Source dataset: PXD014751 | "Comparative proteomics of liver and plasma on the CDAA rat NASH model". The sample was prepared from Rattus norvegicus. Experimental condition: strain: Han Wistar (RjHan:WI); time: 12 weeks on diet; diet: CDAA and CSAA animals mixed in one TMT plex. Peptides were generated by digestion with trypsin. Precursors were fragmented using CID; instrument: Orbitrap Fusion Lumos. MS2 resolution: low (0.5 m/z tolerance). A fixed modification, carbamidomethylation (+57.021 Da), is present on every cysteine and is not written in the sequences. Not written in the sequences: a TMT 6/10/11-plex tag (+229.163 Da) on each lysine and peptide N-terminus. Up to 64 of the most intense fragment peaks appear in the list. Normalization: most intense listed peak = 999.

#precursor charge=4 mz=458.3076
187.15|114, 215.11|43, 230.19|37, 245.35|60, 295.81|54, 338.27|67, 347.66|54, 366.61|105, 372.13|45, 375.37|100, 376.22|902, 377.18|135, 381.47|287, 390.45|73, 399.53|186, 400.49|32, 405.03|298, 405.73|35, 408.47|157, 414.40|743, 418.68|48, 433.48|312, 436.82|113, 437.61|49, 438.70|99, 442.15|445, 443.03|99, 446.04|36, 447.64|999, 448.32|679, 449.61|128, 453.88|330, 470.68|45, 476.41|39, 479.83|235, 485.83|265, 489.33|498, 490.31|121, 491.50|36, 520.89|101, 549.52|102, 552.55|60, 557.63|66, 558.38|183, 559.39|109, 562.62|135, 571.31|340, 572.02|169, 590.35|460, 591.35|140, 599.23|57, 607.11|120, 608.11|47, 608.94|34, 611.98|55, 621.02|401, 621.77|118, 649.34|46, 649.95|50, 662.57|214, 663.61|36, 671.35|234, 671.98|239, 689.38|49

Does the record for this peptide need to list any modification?
None to report.

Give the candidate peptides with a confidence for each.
{"RKTPVTVTLK": "95%"}

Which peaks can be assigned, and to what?
y1+ 376.22; y2+ 489.33; y3+ 590.35; y4+ 689.38; b5++ 520.89; b6++ 571.31; b6+++ 381.47; b7++ 621.02; b7+++ 414.40; b8+++ 448.32; b8-H2O++ 662.57; b8++ or y4-H2O+ 671.35; parent-H2O++++ 453.88; y1+ M+1 377.18; y2+ M+1 490.31; y3+ M+1 591.35

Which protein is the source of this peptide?
Hypoxia up-regulated protein 1 (Hyou1, Q63617), residues 66 to 75.